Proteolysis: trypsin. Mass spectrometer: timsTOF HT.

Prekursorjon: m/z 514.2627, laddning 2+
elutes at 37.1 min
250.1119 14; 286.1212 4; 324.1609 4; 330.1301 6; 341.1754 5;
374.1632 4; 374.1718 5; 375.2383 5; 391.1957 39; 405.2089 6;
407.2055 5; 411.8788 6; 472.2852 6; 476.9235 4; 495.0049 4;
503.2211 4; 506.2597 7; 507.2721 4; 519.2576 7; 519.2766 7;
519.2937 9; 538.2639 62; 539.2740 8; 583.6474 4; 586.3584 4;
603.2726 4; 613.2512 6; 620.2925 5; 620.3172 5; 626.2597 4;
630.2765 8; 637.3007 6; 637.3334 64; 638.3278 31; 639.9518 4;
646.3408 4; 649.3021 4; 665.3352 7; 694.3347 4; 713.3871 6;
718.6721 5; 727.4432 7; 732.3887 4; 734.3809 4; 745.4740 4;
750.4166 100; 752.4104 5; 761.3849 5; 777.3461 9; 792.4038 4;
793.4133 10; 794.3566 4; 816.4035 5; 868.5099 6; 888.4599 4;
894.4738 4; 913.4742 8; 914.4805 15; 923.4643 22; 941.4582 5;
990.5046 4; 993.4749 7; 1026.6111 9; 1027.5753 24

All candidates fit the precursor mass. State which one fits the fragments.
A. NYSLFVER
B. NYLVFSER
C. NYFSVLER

(B)
Matches among the b and y ions: 2 for A, 5 for B and 2 for C.

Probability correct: 0.98
Ions assigned: y3-NH3 (374.1632), b3-NH3 (374.1718), b3 (391.1957), y4 (538.2639), y5-NH3 (620.2925), b5-NH3 (620.3172), b5 (637.3334), y6 (750.4166), y7 (913.4742)